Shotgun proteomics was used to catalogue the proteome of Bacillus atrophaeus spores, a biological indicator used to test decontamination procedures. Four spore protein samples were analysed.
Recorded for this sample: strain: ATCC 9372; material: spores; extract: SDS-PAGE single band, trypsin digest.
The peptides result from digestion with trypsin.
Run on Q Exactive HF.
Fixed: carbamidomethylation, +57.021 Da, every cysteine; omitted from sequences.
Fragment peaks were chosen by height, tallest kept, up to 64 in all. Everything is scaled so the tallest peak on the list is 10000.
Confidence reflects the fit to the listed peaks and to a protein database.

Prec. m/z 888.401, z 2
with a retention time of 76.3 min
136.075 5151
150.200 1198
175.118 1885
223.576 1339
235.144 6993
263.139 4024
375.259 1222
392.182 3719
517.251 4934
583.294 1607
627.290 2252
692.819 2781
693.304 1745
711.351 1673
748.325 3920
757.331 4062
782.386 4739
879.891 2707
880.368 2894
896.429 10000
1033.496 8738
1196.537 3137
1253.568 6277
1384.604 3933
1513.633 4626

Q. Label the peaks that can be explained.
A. 175.118 [y1 +R]; 583.294 [y4 +FNF]; 711.351 [y5 +Q]; 782.386 [y6 +A]; 896.429 [y7 +N]; 1033.496 [y8 +H]; 517.251 [y8 2+]; 1196.537 [y9 +Y]; 1253.568 [y10 +G]; 627.290 [y10 2+]; 1384.604 [y11 +M]; 692.819 [y11 2+]; 1513.633 [y12 +E]; 757.331 [y12 2+]; 263.139 [b2 +YV]; 392.182 [b3 +E]; 880.368 [b7]; 748.325 [y12-H2O 2+]; 235.144 [a2]; 879.891 [p-NH3 2+]; 136.075 [imm(Y)]

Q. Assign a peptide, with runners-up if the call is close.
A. YVEMGYHNAQFNFR
Posterior probability: 99%

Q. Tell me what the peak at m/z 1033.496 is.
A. The ion y8 accounts for m/z 1033.496: the last 8 residues (HNAQFNFR), charge 1+.

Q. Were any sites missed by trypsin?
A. No, none.